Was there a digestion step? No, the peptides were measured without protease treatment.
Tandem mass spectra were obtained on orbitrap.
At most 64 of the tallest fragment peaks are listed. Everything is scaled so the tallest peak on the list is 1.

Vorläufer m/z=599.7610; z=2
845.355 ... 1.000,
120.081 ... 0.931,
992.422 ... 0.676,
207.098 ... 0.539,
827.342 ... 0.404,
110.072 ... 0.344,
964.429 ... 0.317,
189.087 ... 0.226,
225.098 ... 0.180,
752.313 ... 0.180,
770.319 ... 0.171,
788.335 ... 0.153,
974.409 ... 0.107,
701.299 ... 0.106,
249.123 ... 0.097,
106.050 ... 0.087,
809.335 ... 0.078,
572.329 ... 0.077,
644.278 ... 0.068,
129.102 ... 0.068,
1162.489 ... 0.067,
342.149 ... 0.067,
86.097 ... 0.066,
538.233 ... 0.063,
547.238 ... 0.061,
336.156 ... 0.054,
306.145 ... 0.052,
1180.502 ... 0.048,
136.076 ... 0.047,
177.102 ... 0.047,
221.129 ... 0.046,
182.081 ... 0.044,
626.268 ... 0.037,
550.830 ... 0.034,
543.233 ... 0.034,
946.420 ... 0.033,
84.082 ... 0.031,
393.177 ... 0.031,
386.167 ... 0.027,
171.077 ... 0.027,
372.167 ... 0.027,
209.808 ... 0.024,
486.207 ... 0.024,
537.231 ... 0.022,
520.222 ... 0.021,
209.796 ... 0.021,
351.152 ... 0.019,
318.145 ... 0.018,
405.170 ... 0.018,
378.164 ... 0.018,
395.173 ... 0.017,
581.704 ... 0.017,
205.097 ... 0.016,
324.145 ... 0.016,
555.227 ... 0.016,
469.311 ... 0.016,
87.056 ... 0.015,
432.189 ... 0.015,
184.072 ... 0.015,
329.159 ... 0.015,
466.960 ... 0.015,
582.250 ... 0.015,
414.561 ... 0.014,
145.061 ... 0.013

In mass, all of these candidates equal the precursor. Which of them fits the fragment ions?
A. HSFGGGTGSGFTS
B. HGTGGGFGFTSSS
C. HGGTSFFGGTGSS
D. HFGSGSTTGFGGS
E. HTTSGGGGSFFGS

Chosen: A (HSFGGGTGSGFTS).

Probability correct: 99%
Peaks accounted for:
- y1, 106.050
- y2, 207.098
- y9, 770.319
- y10, 827.342
- y11, 974.409
- b2, 225.098
- b3, 372.167
- b5, 486.207
- b6, 543.233
- b7, 644.278
- b8, 701.299
- b8 2+, 351.152
- b9, 788.335
- b10, 845.355
- b11, 992.422
- b12 2+, 547.238
- y2-H2O, 189.087
- y3-H2O, 336.156
- y4-H2O, 393.177
- y6-H2O, 537.231
- y9-H2O, 752.313
- y10-H2O, 809.335
- b7-H2O, 626.268
- b8-H2O 2+, 342.149
- b12-H2O 2+, 538.233
- a11, 964.429
- int. GS, 145.061
- int. FG-CO, 177.102
- int. FG, 205.097
- int. FT-CO, 221.129
- int. FT, 249.123
- int. GFT, 306.145
- imm H, 110.072
- imm F, 120.081